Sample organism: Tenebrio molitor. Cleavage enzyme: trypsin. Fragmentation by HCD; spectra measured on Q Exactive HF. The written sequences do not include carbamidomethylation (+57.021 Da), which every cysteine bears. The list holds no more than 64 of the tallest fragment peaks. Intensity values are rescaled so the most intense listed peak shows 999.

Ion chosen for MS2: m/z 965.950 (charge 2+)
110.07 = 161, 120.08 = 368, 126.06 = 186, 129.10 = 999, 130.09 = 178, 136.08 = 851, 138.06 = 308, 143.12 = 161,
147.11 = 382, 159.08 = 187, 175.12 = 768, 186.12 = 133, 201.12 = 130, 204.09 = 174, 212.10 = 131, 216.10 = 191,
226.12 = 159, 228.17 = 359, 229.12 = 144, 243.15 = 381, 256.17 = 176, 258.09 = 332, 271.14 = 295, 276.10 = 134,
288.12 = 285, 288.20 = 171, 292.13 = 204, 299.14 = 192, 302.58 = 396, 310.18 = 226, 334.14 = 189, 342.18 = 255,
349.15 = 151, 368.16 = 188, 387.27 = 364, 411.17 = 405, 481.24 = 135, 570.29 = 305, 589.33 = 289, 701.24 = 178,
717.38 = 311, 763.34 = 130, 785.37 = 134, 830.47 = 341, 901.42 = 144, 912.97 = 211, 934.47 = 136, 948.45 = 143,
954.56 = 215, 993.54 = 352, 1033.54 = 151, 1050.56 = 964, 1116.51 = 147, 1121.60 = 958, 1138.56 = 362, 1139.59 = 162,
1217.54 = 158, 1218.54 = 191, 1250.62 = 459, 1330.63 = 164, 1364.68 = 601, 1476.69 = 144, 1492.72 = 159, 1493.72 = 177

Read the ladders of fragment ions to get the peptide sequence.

The precursor appears at m/z 965.950 with charge 2+; its neutral mass is 1929.885 Da.

y series, read from the C-terminus, beginning at water plus a proton (19.018):
y1 175.12: +156.10 = R
y2 288.20: +113.08 = L/I
y3 387.27: +99.07 = V
y5 589.33: +202.06 = tentatively A + M, or D + S, order unknown
y6 717.38: +128.05 = Q
y7 830.47: +113.09 = L/I
y8 993.54: +163.07 = Y
y9 1050.56: +57.02 = G
y10 1121.60: +71.04 = A
y11 1250.62: +129.02 = E
y12 1364.68: +114.06 = N
y13 1492.72: +128.04 = Q
Whole peptide (MH+) minus the last y ion: 438.17 = a stretch that the mass alone does not identify

What the steps support is (438.17 Da)QNEAGYLQ(202.06 Da)VLR; they leave the rest open. L is written for L/I.

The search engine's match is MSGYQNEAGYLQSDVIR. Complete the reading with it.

MSGY accounts for the 438.17 gap (calc. 438.157).
SD accounts for the 202.06 gap (calc. 202.059).
The whole peptide comes to 1929.889 Da, against 1929.885 measured.

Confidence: 99%
Fragment matches:
m/z 1050.56: y9
m/z 1121.60: y10
m/z 136.08: Y immonium
m/z 175.12: y1
m/z 1364.68: y12
m/z 1250.62: y11
m/z 387.27: y3
m/z 993.54: y8
m/z 830.47: y7
m/z 258.09: b3-H2O
m/z 717.38: y6
m/z 589.33: y5
m/z 292.13: int(AGY)
m/z 1493.72: y13+i
m/z 288.20: y2
m/z 1492.72: y13
m/z 1033.54: y9-NH3
m/z 349.15: int(GYQ)
m/z 276.10: b3